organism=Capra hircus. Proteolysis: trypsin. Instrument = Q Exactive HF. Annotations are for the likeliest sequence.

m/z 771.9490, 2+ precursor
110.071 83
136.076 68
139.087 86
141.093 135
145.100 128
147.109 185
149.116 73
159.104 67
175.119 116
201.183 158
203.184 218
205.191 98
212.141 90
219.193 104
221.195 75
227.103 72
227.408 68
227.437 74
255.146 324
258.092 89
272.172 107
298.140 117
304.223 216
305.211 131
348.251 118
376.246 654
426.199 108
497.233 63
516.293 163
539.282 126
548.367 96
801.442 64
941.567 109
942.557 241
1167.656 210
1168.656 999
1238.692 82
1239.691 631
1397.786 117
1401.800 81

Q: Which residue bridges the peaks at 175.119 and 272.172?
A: The residue mass of proline (P) is 97.053, which matches the gap of 97.053.

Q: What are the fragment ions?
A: y1 at 175.119, y2 at 272.172, y4 at 516.293, y8 at 941.567, y10 at 1167.656, b5 at 801.442, y2-NH3 at 255.146, int(PEA) at 298.140, int(PEAQ) at 426.199, int(PEAQL) at 539.282, whole tag at 305.211

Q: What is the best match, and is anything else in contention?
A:
- (+304.21)-APEAQLLPFPR	0.99

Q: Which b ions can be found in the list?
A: b5.

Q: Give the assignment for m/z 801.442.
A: The peak at m/z 801.442 is assigned to b5, which represents the first 5 residues (APEAQ), charge 1+.

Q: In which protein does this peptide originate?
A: Ran-binding protein 3 (RANBP3, A0A8C2PGY0), residues 385 to 395.